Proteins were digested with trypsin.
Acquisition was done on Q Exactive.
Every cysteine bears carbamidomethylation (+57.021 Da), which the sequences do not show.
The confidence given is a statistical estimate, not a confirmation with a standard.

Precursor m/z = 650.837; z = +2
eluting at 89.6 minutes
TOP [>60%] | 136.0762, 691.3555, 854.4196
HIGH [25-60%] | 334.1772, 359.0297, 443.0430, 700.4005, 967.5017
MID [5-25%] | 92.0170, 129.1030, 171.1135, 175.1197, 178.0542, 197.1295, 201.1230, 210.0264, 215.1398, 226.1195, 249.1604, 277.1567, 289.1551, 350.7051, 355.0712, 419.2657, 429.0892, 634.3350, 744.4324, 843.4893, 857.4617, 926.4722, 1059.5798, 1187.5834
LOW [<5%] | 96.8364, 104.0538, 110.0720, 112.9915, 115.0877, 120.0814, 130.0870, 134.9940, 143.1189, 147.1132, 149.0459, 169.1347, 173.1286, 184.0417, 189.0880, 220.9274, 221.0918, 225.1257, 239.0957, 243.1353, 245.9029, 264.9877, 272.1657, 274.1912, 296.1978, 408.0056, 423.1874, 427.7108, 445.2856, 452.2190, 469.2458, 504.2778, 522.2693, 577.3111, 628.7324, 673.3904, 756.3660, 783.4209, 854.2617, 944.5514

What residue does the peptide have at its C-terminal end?
Arginine [R].

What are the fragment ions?
175.1197 = y(1) +R | 577.3111 = y(5) | 634.3350 = y(6) +G | 691.3555 = y(7) +G | 854.4196 = y(8) +Y | 427.7108 = y(8)^2+ | 967.5017 = y(9) +L | 1187.5834 = y(11) +GY | 171.1135 = b(2) +IG | 334.1772 = b(3) +Y | 143.1189 = a(2) | 221.0918 = int(GY) | 249.1604 = int(YL-28) | 277.1567 = int(YL) | 120.0814 = imm. F | 136.0762 = imm. Y

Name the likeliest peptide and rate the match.
IGYLYGGPTGFR (very strong, 99%)

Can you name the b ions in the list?
b2 and b3.

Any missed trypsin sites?
No missed cleavages.

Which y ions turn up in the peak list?
y1, y5, y6, y7, y8, y9 and y11.